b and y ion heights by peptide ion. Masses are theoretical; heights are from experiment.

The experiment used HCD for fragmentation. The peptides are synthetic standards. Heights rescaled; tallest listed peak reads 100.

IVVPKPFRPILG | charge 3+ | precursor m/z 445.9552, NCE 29
mz=189.123; ab=4.00; ion=y(2)
mz=213.160; ab=42.99; ion=b(2)
mz=312.228; ab=2.00; ion=b(3)
mz=399.260; ab=1.00; ion=y(4)
mz=400.245; ab=13.00; ion=y(7)++
mz=464.292; ab=22.00; ion=y(8)++
mz=512.819; ab=77.00; ion=y(9)++
mz=517.829; ab=1.00; ion=b(9)++
mz=555.361; ab=1.00; ion=y(5)
mz=562.353; ab=73.00; ion=y(10)++
mz=574.371; ab=7.00; ion=b(10)++
mz=611.887; ab=26.00; ion=y(11)++
mz=702.430; ab=3.00; ion=y(6)
mz=799.482; ab=100.00; ion=y(7)
mz=927.577; ab=9.00; ion=y(8)
mz=1024.630; ab=13.00; ion=y(9)

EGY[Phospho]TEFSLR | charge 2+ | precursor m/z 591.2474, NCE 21
mz=175.119; ab=20.00; ion=y(1)
mz=187.071; ab=3.00; ion=b(2)
mz=288.203; ab=24.00; ion=y(2)
mz=375.235; ab=100.00; ion=y(3)
mz=430.101; ab=8.00; ion=b(3)
mz=498.215; ab=9.00; ion=y(7)++
mz=522.303; ab=68.99; ion=y(4)
mz=526.726; ab=6.00; ion=y(8)++
mz=531.149; ab=2.00; ion=b(4)
mz=651.346; ab=34.01; ion=y(5)
mz=660.191; ab=4.00; ion=b(5)
mz=752.394; ab=36.01; ion=y(6)
mz=807.260; ab=3.00; ion=b(6)
mz=995.423; ab=7.00; ion=y(7)
mz=1052.445; ab=2.00; ion=y(8)

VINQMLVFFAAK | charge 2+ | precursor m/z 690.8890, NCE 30
mz=147.113; ab=13.00; ion=y(1)
mz=213.160; ab=58.98; ion=b(2)
mz=218.150; ab=18.99; ion=y(2)
mz=289.187; ab=18.99; ion=y(3)
mz=327.203; ab=14.00; ion=b(3)
mz=436.255; ab=22.00; ion=y(4)
mz=455.261; ab=12.00; ion=b(4)
mz=583.324; ab=54.00; ion=y(5)
mz=586.302; ab=18.99; ion=b(5)
mz=682.392; ab=60.99; ion=y(6)
mz=795.476; ab=83.01; ion=y(7)
mz=926.517; ab=87.99; ion=y(8)
mz=1054.575; ab=27.00; ion=y(9)
mz=1168.618; ab=100.00; ion=y(10)

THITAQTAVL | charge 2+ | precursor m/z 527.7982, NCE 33
mz=132.102; ab=40.99; ion=y(1)
mz=231.170; ab=63.92; ion=y(2)
mz=239.114; ab=31.15; ion=b(2)
mz=326.674; ab=22.95; ion=b(6)++
mz=352.198; ab=45.90; ion=b(3)
mz=377.198; ab=42.63; ion=b(7)++
mz=453.246; ab=21.31; ion=b(4)
mz=524.283; ab=42.63; ion=b(5)
mz=652.341; ab=70.51; ion=b(6)
mz=753.389; ab=67.24; ion=b(7)
mz=824.426; ab=100.00; ion=b(8)
mz=923.495; ab=14.76; ion=b(9)

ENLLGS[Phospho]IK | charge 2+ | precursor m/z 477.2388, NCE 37
mz=147.113; ab=100.00; ion=y(1)
mz=244.093; ab=93.99; ion=b(2)
mz=260.197; ab=52.98; ion=y(2)
mz=357.177; ab=11.00; ion=b(3)
mz=484.217; ab=13.00; ion=y(4)
mz=597.301; ab=26.00; ion=y(5)
mz=710.385; ab=6.00; ion=y(6)

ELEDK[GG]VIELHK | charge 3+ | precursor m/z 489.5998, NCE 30
mz=147.113; ab=12.00; ion=y(1)
mz=199.132; ab=2.00; ion=y(3)++
mz=243.134; ab=13.00; ion=b(2)
mz=284.172; ab=34.01; ion=y(2)
mz=320.195; ab=18.99; ion=y(5)++
mz=369.729; ab=4.00; ion=y(6)++
mz=397.256; ab=29.00; ion=y(3)
mz=490.798; ab=12.00; ion=y(7)++
mz=526.298; ab=79.98; ion=y(4)
mz=548.311; ab=15.00; ion=y(8)++
mz=612.833; ab=18.01; ion=y(9)++
mz=639.382; ab=100.00; ion=y(5)
mz=669.375; ab=7.00; ion=y(10)++
mz=738.451; ab=27.00; ion=y(6)
mz=828.410; ab=4.00; ion=b(6)

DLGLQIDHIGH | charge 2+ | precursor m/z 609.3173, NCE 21
mz=156.077; ab=16.00; ion=y(1)
mz=213.098; ab=13.00; ion=y(2)
mz=229.118; ab=14.00; ion=b(2)
mz=286.140; ab=46.00; ion=b(3)
mz=326.182; ab=7.00; ion=y(3)
mz=399.224; ab=27.00; ion=b(4)
mz=410.209; ab=8.00; ion=y(7)++
mz=463.241; ab=8.00; ion=y(4)
mz=466.751; ab=17.00; ion=y(8)++
mz=495.262; ab=100.00; ion=y(9)++
mz=527.282; ab=16.00; ion=b(5)
mz=551.804; ab=29.00; ion=y(10)++
mz=578.268; ab=32.01; ion=y(5)
mz=640.366; ab=11.00; ion=b(6)
mz=691.352; ab=37.99; ion=y(6)
mz=755.393; ab=4.00; ion=b(7)
mz=819.411; ab=49.00; ion=y(7)
mz=892.452; ab=5.00; ion=b(8)
mz=932.495; ab=5.00; ion=y(8)
mz=989.516; ab=24.00; ion=y(9)
mz=1005.536; ab=8.00; ion=b(9)
mz=1062.558; ab=13.00; ion=b(10)

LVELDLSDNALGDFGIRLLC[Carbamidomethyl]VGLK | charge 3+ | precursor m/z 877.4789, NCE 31
mz=147.113; ab=38.99; ion=y(1)
mz=213.160; ab=100.00; ion=b(2)
mz=260.197; ab=20.34; ion=y(2)
mz=317.218; ab=28.81; ion=y(3)
mz=342.202; ab=77.98; ion=b(3)
mz=416.287; ab=11.87; ion=y(4)
mz=564.850; ab=8.47; ion=y(10)++
mz=570.313; ab=15.26; ion=b(5)
mz=576.317; ab=22.03; ion=y(5)
mz=638.384; ab=27.12; ion=y(11)++
mz=689.401; ab=13.56; ion=y(6)
mz=724.408; ab=23.73; ion=y(13)++
mz=780.950; ab=28.81; ion=y(14)++
mz=816.469; ab=23.73; ion=y(15)++
mz=873.490; ab=47.46; ion=y(16)++
mz=931.004; ab=32.20; ion=y(17)++
mz=958.587; ab=10.17; ion=y(8)
mz=971.518; ab=8.47; ion=b(18)++
mz=974.520; ab=86.43; ion=y(18)++
mz=1031.062; ab=40.67; ion=y(19)++
mz=1088.575; ab=62.70; ion=y(20)++
mz=1145.117; ab=23.73; ion=y(21)++
mz=1209.639; ab=40.67; ion=y(22)++
mz=1240.642; ab=10.17; ion=b(12)
mz=1275.761; ab=18.64; ion=y(11)
mz=1390.787; ab=11.87; ion=y(12)
mz=1447.809; ab=25.42; ion=y(13)
mz=1560.893; ab=10.17; ion=y(14)

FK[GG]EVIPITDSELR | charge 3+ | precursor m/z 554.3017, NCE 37
mz=175.119; ab=18.01; ion=y(1)
mz=288.203; ab=24.00; ion=y(2)
mz=390.214; ab=8.00; ion=b(2)
mz=465.748; ab=4.00; ion=y(8)++
mz=504.278; ab=42.99; ion=y(4)
mz=519.256; ab=15.00; ion=b(3)
mz=618.325; ab=24.00; ion=b(4)
mz=619.305; ab=35.01; ion=y(5)
mz=720.352; ab=100.00; ion=y(6)
mz=731.409; ab=43.99; ion=b(5)
mz=833.436; ab=21.00; ion=y(7)
mz=930.489; ab=33.01; ion=y(8)

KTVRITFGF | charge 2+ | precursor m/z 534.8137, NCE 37
mz=166.086; ab=62.01; ion=y(1)
mz=223.108; ab=36.01; ion=y(2)
mz=243.163; ab=1.00; ion=b(4)++
mz=350.229; ab=2.00; ion=b(6)++
mz=370.176; ab=4.00; ion=y(3)
mz=423.763; ab=3.00; ion=b(7)++
mz=452.274; ab=2.00; ion=b(8)++
mz=471.224; ab=2.00; ion=y(4)
mz=485.319; ab=11.00; ion=b(4)
mz=598.404; ab=4.00; ion=b(5)
mz=699.451; ab=14.00; ion=b(6)
mz=740.409; ab=10.00; ion=y(6)
mz=839.477; ab=45.00; ion=y(7)
mz=846.520; ab=10.00; ion=b(7)
mz=903.541; ab=23.00; ion=b(8)
mz=940.525; ab=100.00; ion=y(8)

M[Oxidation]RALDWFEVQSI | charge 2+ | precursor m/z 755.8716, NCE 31
mz=132.102; ab=15.00; ion=y(1)
mz=219.134; ab=33.01; ion=y(2)
mz=304.144; ab=2.00; ion=b(2)
mz=347.193; ab=18.99; ion=y(3)
mz=375.181; ab=3.00; ion=b(3)
mz=395.189; ab=7.00; ion=b(6)++
mz=468.723; ab=18.99; ion=b(7)++
mz=488.265; ab=8.00; ion=b(4)
mz=533.245; ab=41.99; ion=b(8)++
mz=582.779; ab=7.00; ion=b(9)++
mz=603.292; ab=27.00; ion=b(5)
mz=646.808; ab=2.00; ion=b(10)++
mz=690.324; ab=5.00; ion=b(11)++
mz=789.371; ab=40.99; ion=b(6)
mz=908.451; ab=5.00; ion=y(7)
mz=936.440; ab=33.01; ion=b(7)
mz=1065.482; ab=100.00; ion=b(8)
mz=1136.562; ab=10.00; ion=y(9)
mz=1164.551; ab=46.00; ion=b(9)
mz=1292.609; ab=16.00; ion=b(10)
mz=1379.641; ab=2.00; ion=b(11)

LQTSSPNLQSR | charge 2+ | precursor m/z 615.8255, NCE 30
mz=175.119; ab=7.00; ion=y(1)
mz=242.150; ab=41.99; ion=b(2)
mz=262.151; ab=4.00; ion=y(2)
mz=343.198; ab=8.00; ion=b(3)
mz=357.698; ab=7.00; ion=y(6)++
mz=390.210; ab=5.00; ion=y(3)
mz=401.214; ab=3.00; ion=y(7)++
mz=503.294; ab=3.00; ion=y(4)
mz=617.337; ab=2.00; ion=y(5)
mz=714.389; ab=49.00; ion=y(6)
mz=801.421; ab=24.00; ion=y(7)
mz=888.453; ab=30.00; ion=y(8)
mz=989.501; ab=100.00; ion=y(9)

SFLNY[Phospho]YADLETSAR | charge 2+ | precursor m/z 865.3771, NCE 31
mz=175.119; ab=10.00; ion=y(1)
mz=235.108; ab=62.01; ion=b(2)
mz=246.156; ab=6.00; ion=y(2)
mz=333.188; ab=11.00; ion=y(3)
mz=348.192; ab=15.00; ion=b(3)
mz=434.236; ab=33.01; ion=y(4)
mz=462.235; ab=5.00; ion=b(4)
mz=563.278; ab=35.01; ion=y(5)
mz=676.362; ab=48.00; ion=y(6)
mz=691.785; ab=8.00; ion=y(11)++
mz=705.264; ab=21.00; ion=b(5)
mz=748.327; ab=11.00; ion=y(12)++
mz=791.389; ab=54.98; ion=y(7)
mz=862.427; ab=73.00; ion=y(8)
mz=1025.490; ab=100.00; ion=y(9)
mz=1268.520; ab=43.99; ion=y(10)
mz=1382.562; ab=48.00; ion=y(11)
mz=1495.646; ab=10.00; ion=y(12)